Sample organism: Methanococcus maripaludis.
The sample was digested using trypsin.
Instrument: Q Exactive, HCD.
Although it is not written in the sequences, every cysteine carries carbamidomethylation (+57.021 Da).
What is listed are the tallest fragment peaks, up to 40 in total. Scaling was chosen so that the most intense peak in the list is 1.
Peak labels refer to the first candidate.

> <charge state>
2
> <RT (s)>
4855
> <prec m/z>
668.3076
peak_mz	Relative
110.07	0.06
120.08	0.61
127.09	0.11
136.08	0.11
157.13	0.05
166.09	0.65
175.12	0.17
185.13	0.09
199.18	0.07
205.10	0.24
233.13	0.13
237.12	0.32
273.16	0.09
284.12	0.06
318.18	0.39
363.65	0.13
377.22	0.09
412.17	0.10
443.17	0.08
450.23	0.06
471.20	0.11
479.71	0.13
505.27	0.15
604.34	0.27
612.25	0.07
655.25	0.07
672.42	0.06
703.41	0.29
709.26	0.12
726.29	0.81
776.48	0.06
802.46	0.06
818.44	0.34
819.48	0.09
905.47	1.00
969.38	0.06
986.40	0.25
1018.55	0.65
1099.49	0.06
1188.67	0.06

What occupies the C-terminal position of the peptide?
The residue is phenylalanine (F).

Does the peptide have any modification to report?
No, there is none to report.

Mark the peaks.
166.09 [y1], 237.12 [y2], 284.12 [b3], 612.25 [b6], 726.29 [b7], 986.40 [b9], 1099.49 [b10], 709.26 [b7-17], 969.38 [b9-17], 443.17 [int PACN], 655.25 [int PDPACN], 120.08 [F immonium], 136.08 [Y immonium]

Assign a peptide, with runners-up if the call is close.
APDPACNPYLAF - 0.99

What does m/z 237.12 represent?
Ion: y2. m/z: 237.12. Corresponds to the last 2 residues (AF), charge 1+.

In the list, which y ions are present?
y1 and y2.